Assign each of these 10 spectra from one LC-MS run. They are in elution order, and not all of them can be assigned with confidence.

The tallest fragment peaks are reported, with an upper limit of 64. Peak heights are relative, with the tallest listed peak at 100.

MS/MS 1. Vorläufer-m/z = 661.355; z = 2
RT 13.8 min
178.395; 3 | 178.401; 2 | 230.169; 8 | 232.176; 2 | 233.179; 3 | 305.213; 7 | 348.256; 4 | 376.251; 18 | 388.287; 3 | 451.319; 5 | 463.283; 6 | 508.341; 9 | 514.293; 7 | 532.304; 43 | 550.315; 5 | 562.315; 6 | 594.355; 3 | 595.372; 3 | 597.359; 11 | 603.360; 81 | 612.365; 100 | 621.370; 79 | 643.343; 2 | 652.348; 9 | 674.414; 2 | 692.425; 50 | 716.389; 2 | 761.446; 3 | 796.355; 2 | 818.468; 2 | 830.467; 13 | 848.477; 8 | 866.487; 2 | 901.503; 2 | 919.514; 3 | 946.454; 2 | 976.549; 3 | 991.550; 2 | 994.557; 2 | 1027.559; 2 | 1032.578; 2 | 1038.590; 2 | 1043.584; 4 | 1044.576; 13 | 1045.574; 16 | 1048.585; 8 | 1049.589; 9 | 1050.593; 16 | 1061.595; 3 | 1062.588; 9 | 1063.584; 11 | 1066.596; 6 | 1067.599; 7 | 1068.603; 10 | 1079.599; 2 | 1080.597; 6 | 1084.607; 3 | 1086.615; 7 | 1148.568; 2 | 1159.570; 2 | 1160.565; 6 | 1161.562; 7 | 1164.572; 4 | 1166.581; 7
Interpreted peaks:
451.319  y1 +K[+304.2071]
508.341  y2 +G
595.372  y3 +S
692.425  y4 +P
946.454  y6 +SS[+79.9663]
376.251  b1 +[+304.2071]-A
463.283  b2 +S
674.414  y4-H2O
761.446  y5-H3PO4
848.477  y6-H3PO4
532.304  b3-H3PO4
716.389  b5-H3PO4
796.355  b5-H2O
348.256  a1
612.365  prec-H3PO4 2+
652.348  prec-H2O 2+
305.213  whole tag
Leading candidate: [+304.2071]-ASS[+79.9663]PSGK[+304.2071] (very strong)

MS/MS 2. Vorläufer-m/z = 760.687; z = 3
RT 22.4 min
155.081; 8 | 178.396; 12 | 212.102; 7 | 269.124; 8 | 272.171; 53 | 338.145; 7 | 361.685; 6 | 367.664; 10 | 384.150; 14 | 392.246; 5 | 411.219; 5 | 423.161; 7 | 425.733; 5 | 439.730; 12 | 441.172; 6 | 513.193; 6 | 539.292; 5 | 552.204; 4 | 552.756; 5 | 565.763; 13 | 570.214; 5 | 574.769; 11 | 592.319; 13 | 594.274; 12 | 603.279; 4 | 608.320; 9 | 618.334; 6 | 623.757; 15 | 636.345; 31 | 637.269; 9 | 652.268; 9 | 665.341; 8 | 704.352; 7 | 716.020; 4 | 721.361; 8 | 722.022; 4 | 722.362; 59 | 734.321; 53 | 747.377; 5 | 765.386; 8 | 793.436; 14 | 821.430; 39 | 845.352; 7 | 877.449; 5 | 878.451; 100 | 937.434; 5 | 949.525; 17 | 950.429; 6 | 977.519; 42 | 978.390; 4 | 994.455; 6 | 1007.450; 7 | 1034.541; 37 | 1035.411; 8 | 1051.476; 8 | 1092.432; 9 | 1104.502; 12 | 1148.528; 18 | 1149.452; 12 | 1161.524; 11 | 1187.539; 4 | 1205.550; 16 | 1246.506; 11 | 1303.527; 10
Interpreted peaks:
272.171  y2 +PR
637.269  y5 +PTS[+79.9663]
734.321  y6 +P
367.664  y6 2+
978.390  y8 +DE
1035.411  y9 +G
1092.432  y10 +G
1149.452  y11 +G
1246.506  y12 +P
623.757  y12 2+
1303.527  y13 +G
652.268  y13 2+
392.246  b1 +[+304.2071]-S
608.320  b3 +SE
665.341  b4 +G
722.362  b5 +G
821.430  b6 +V
878.451  b7 +G
977.519  b8 +V
1034.541  b9 +G
539.292  y5-H3PO4
636.345  y6-H3PO4
765.386  y7-H3PO4
845.352  y7-H2O
937.434  y9-H3PO4
994.455  y10-H3PO4
1051.476  y11-H3PO4
1148.528  y12-H3PO4
574.769  y12-H3PO4 2+
1205.550  y13-H3PO4
603.279  y13-H3PO4 2+
704.352  b5-H2O
793.436  a6
949.525  a8
155.081  int(GP)
212.102  int(GPG)
269.124  int(GPGG)
384.150  int(PGGGD)
513.193  int(PGGGDE)
Leading candidate: [+304.2071]-SSEGGVGVGPGGGDEPPTS[+79.9663]PR (very strong)

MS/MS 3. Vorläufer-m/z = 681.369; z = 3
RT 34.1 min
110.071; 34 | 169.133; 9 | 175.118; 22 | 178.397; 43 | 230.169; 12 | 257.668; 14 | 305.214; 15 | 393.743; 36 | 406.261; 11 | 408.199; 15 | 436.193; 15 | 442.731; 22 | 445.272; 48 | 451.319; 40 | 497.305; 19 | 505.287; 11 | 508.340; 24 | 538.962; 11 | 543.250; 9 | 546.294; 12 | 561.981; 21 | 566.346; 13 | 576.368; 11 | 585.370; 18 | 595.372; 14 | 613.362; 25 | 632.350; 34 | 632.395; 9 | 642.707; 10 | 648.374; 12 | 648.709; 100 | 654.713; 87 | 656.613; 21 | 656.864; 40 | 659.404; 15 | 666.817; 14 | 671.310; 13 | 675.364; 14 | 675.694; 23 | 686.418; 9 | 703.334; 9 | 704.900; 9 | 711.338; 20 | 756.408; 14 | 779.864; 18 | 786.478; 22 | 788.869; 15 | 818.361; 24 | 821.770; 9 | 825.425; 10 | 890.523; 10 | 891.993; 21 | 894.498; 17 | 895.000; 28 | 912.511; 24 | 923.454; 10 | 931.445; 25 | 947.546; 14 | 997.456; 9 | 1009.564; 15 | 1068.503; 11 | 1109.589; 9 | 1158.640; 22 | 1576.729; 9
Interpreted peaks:
451.319  y1 +K[+304.2071]
566.346  y2 +D
890.523  y5 +PNI
947.546  y6 +G
1158.640  y8 +PN
442.731  b4 2+
686.418  b3-NH3
786.478  b4-H3PO4
393.743  b4-H3PO4 2+
648.709  prec-H3PO4 3+
675.364  prec-H2O 3+
675.694  prec-NH3 3+
305.214  whole tag
Leading candidate: [+304.2071]-LERT[+79.9663]PNGPNIDK[+304.2071] (strong)

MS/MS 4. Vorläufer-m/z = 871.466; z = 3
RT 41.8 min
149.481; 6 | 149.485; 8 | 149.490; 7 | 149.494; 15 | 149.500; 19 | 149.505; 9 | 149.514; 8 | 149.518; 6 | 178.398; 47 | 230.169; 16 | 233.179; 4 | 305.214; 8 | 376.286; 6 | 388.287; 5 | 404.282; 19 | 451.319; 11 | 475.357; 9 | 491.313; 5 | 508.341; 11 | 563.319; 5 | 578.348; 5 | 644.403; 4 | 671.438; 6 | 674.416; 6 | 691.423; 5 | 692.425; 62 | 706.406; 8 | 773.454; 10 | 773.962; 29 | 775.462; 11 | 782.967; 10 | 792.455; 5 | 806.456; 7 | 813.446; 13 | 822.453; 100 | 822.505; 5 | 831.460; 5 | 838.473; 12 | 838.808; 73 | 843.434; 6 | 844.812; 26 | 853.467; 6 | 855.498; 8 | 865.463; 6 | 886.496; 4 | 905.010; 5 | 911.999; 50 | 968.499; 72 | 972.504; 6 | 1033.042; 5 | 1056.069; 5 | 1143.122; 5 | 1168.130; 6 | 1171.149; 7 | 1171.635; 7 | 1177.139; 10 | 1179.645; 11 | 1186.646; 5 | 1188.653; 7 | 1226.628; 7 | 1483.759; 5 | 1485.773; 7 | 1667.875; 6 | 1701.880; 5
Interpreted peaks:
451.319  y1 +K[+304.2071]
508.341  y2 +G
692.425  y4 +PS
404.282  b1 +[+304.2071]-V
491.313  b2 +S
578.348  b3 +S
706.406  b4 +Q
853.467  b5 +F
968.499  b6 +D
806.456  b9 2+ +PNK[+304.2071]
674.416  y4-H2O
775.462  y5-H3PO4
773.962  y9-H3PO4 2+
905.010  y11-H3PO4 2+
1056.069  y14-H3PO4 2+
911.999  b11-H3PO4 2+
376.286  a1
838.808  prec-H3PO4 3+
865.463  prec-H2O 3+
644.403  int(PNK[+304.2071])
305.214  whole tag
Leading candidate: [+304.2071]-VSSQFDPNK[+304.2071]QT[+79.9663]PSGK[+304.2071] (very strong)

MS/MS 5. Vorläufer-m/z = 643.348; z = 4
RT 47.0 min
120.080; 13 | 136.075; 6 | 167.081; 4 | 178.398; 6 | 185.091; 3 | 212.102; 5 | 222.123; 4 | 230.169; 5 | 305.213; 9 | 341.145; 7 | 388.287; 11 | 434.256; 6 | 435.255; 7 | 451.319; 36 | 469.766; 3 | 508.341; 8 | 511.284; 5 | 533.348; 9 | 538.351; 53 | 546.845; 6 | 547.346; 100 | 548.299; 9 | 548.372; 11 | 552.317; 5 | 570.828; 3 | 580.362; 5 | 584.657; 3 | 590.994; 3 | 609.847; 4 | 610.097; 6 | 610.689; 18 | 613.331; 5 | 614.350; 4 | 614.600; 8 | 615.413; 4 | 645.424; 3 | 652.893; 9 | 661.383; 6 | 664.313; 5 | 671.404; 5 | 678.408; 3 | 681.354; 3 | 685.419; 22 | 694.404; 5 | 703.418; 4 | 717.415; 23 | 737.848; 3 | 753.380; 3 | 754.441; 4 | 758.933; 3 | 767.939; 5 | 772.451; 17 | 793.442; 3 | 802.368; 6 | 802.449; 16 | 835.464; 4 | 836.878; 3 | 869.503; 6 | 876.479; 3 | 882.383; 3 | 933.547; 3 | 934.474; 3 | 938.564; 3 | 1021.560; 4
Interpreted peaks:
451.319  y1 +K[+304.2071]
538.351  y2 +S
685.419  y3 +F
772.451  y4 +S
869.503  y5 +P
435.255  y5 2+
434.256  b1 +[+304.2071]-E
548.299  b2 +N
661.383  b3 +I
547.346  b4 2+ +K[+304.2071]
652.893  b6 2+ +PN
717.415  b7 2+ +E
767.939  b8 2+ +T
754.441  y4-H2O
469.766  y6-H3PO4 2+
758.933  b8-H2O 2+
802.449  b9-H3PO4 2+
934.474  b11-H2O 2+
167.081  int(PS-H2O)
185.091  int(PS)
212.102  int(PN)
341.145  int(PNE)
120.080  Imm-F
305.213  whole tag
Leading candidate: [+304.2071]-ENIK[+304.2071]PNETS[+79.9663]PSFSK[+304.2071] (strong)

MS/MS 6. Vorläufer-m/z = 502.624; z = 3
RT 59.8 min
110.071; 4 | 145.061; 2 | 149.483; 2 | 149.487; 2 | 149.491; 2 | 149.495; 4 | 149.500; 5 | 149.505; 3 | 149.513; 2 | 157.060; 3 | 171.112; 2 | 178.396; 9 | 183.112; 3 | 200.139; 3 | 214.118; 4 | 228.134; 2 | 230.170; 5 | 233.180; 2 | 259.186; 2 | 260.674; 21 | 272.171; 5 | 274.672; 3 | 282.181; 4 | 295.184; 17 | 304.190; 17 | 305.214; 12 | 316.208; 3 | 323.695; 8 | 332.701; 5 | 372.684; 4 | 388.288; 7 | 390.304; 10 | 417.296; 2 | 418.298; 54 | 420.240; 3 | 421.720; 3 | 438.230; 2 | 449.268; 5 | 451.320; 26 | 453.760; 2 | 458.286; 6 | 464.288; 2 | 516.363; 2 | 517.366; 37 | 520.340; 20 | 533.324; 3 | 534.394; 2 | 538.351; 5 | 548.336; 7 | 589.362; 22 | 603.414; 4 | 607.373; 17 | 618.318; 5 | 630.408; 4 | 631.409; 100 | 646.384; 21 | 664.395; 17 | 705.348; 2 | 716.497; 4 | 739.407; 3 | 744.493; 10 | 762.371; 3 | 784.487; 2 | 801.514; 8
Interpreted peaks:
451.320  y1 +K[+304.2071]
618.318  y2 +S[+79.9663]
705.348  y3 +S
762.371  y4 +G
438.230  y5 2+ +L
418.298  b1 +[+304.2071]-I
517.366  b2 +V
631.409  b3 +N
744.493  b4 +L
801.514  b5 +G
520.340  y2-H3PO4
260.674  y2-H3PO4 2+
607.373  y3-H3PO4
304.190  y3-H3PO4 2+
664.395  y4-H3PO4
332.701  y4-H3PO4 2+
372.684  y4-H2O 2+
784.487  b5-NH3
390.304  a1
603.414  a3
716.497  a4
145.061  int(GS)
171.112  int(LG)
200.139  int(NL-CO)
214.118  int(VN)
228.134  int(NL)
305.214  whole tag
Leading candidate: [+304.2071]-IVNLGSS[+79.9663]K[+304.2071] (strong)

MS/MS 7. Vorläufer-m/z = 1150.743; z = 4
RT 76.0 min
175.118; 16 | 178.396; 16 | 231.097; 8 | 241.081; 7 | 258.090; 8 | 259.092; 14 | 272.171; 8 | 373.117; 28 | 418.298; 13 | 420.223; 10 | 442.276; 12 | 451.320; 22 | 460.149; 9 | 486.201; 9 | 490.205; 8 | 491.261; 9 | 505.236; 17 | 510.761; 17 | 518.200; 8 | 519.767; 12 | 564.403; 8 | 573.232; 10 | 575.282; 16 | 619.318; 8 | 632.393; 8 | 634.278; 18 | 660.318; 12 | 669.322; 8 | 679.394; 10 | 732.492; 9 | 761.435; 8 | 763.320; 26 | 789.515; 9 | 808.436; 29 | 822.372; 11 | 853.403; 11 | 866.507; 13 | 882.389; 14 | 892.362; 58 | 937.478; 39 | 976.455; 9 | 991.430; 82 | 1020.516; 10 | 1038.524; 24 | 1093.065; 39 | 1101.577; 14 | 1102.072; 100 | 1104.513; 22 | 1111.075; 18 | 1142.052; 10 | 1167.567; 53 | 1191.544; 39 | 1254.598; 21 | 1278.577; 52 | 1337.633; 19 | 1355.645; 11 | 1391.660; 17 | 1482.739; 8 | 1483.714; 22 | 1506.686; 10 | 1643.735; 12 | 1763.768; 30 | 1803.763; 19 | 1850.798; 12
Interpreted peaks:
175.118  y1 +R
505.236  y4 +NTD
634.278  y5 +E
763.320  y6 +E
892.362  y7 +E
991.430  y8 +V
1104.513  y9 +I
1191.544  y10 +S
1278.577  y11 +S
1391.660  y12 +L
1506.686  y13 +D
1763.768  y15 +PC[+57.0215]
882.389  y15 2+
1850.798  y16 +S
418.298  b1 +[+304.2071]-L
679.394  b4 +SSS
808.436  b5 +E
937.478  b6 +E
1038.524  b7 +T
1167.567  b8 +E
1254.598  b9 +S
1355.645  b10 +T
1483.714  b11 +Q
1643.735  b12 +C[+57.0215]
1803.763  b13 +C[+57.0215]
1020.516  b7-H2O
1337.633  b10-H2O
231.097  int(ET)
241.081  int(EE-H2O)
258.090  int(C[+57.0215]P)
259.092  int(EE)
373.117  int(PC[+57.0215]D)
460.149  int(SPC[+57.0215]D)
486.201  int(PC[+57.0215]DL)
518.200  int(PGS[+79.9663]PV)
573.232  int(PC[+57.0215]DLS)
Leading candidate: [+304.2071]-LSSSEETESTQC[+57.0215]C[+57.0215]PGS[+79.9663]PVAQTESPC[+57.0215]DLSSIVEEENTDR (moderate) or [+304.2071]-LSSSEETESTQC[+57.0215]C[+57.0215]PGSPVAQTES[+79.9663]PC[+57.0215]DLSSIVEEENTDR (very weak) or [+304.2071]-LSSSEETESTQC[+57.0215]C[+57.0215]PGSPVAQT[+79.9663]ESPC[+57.0215]DLSSIVEEENTDR (very weak)

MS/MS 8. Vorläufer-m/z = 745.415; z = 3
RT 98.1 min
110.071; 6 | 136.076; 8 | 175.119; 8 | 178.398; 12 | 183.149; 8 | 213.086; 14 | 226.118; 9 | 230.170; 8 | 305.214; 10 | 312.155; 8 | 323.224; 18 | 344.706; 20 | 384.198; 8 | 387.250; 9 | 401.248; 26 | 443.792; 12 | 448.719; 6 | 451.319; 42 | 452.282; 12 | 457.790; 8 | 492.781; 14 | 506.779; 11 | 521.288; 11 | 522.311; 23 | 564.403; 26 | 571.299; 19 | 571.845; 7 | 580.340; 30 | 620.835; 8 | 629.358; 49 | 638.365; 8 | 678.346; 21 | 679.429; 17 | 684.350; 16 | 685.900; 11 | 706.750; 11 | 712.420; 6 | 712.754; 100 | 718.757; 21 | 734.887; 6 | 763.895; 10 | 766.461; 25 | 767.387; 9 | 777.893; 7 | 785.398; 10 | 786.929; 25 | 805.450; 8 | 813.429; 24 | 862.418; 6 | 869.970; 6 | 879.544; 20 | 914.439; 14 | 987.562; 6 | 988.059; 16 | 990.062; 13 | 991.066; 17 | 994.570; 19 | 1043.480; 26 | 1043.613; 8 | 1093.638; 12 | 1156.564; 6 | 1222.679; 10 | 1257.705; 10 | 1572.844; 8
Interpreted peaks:
451.319  y1 +K[+304.2071]
564.403  y2 +L
679.429  y3 +D
766.461  y4 +S
879.544  y5 +L
994.570  y6 +D
1093.638  y7 +V
1222.679  y8 +E
506.779  b6 2+
571.299  b7 2+ +E
620.835  b8 2+ +V
678.346  b9 2+ +D
734.887  b10 2+ +L
344.706  b4-H3PO4 2+
401.248  b5-H3PO4 2+
457.790  b6-H3PO4 2+
1043.613  b7-H3PO4
522.311  b7-H3PO4 2+
571.845  b8-H3PO4 2+
1257.705  b9-H3PO4
629.358  b9-H3PO4 2+
685.900  b10-H3PO4 2+
1572.844  b12-H3PO4
786.929  b12-H3PO4 2+
712.754  prec-H3PO4 3+
305.214  whole tag
Leading candidate: [+304.2071]-SRAS[+79.9663]LIEVDLSDLK[+304.2071] (moderate) or [+304.2071]-S[+79.9663]RASLIEVDLSDLK[+304.2071] (very weak)

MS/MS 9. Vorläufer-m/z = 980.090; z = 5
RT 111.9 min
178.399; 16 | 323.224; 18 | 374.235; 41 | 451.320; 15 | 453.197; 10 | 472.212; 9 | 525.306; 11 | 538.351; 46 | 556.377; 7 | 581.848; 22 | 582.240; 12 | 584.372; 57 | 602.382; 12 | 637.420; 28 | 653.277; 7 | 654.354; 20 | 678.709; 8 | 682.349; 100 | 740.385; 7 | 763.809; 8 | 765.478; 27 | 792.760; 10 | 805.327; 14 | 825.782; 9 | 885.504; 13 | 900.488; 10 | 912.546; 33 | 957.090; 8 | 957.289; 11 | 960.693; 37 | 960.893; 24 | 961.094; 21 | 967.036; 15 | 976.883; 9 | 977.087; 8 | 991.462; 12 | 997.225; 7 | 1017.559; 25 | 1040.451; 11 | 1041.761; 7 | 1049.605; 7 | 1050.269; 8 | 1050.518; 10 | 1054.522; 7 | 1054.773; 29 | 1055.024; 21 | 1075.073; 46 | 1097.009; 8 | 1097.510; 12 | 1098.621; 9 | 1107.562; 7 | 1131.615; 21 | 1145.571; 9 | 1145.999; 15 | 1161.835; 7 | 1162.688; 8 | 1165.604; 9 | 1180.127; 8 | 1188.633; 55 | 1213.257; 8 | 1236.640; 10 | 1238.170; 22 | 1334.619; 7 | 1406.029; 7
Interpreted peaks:
451.320  y1 +K[+304.2071]
538.351  y2 +S
637.420  y3 +V
765.478  y4 +Q
912.546  y5 +F
1049.605  y6 +H
525.306  y6 2+
1162.688  y7 +L
581.848  y7 2+
472.212  b1 +[+304.2071]-S[+79.9663]
682.349  b3 +PL
1334.619  b9
374.235  y4-H2O 2+
584.372  b3-H3PO4
1165.604  b8-H3PO4
1236.640  b9-H3PO4
654.354  a3
453.197  int(PPEE)
582.240  int(PPEEE)
653.277  int(PPEEEA)
Leading candidate: [+304.2071]-S[+79.9663]PLPPEEEAK[+304.2071]DEEEDQTLVNLDTYTSDLHFQVSK[+304.2071] (strong)

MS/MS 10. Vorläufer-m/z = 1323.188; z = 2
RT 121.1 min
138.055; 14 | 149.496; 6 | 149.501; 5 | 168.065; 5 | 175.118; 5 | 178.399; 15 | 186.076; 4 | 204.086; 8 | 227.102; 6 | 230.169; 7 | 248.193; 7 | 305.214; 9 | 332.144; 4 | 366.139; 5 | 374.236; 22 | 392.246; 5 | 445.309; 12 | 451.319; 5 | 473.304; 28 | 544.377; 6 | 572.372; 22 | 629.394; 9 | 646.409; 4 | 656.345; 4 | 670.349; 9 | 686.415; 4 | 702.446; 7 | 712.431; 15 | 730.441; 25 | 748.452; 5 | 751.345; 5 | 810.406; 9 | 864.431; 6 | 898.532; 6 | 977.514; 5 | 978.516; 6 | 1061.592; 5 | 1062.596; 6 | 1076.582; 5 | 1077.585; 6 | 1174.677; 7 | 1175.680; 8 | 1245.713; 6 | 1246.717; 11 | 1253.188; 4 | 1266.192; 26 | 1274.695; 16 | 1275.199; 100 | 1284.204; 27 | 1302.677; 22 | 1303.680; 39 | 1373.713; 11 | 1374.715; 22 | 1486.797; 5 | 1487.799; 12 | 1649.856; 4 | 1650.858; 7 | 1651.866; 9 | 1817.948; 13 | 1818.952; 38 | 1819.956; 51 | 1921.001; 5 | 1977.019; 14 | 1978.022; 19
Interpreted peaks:
175.118  y1 +R
751.345  y6
864.431  y7 +L
977.514  y8 +L
1076.582  y9 +V
1302.677  y11 +PE
1373.713  y12 +A
1486.797  y13 +L
1649.856  y14 +Y
1817.948  y16 +PA
670.349  b3 +[+304.2071]-S[+79.9663]VV
473.304  b2-H3PO4
572.372  b3-H3PO4
629.394  b4-H3PO4
730.441  b5-H3PO4
810.406  b5-H2O
898.532  b7-H3PO4
1061.592  b8-H3PO4
1174.677  b9-H3PO4
1245.713  b10-H3PO4
305.214  whole tag
1062.596  b8-H3PO4 isotope
1077.585  y9 isotope
1175.680  b9-H3PO4 isotope
1650.858  y14 isotope
1651.866  y14 2nd isotope
Leading candidate: [+304.2071]-S[+79.9663]VVGTPAYLAPEVLLNQGYNR (very strong)

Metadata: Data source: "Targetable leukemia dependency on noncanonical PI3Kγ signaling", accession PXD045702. Biological source: Homo sapiens. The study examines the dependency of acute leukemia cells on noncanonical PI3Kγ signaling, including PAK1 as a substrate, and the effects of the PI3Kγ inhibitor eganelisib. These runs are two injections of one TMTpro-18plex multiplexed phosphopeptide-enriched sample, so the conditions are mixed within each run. Urea lysis, reduction/alkylation, LysC/trypsin digestion, TMTpro-18plex labelling, Fe-NTA phosphopeptide enrichment (mini-phos), StageTip desalting; nanoLC on Accucore C18 column, Orbitrap Fusion Lumos with FAIMSpro, high-resolution MS2. Conditions of this sample: extract: phosphopeptide enrichment (Fe-NTA). The sample was digested using trypsin. Spectra were acquired by HCD fragmentation; the instrument was Orbitrap Fusion Lumos.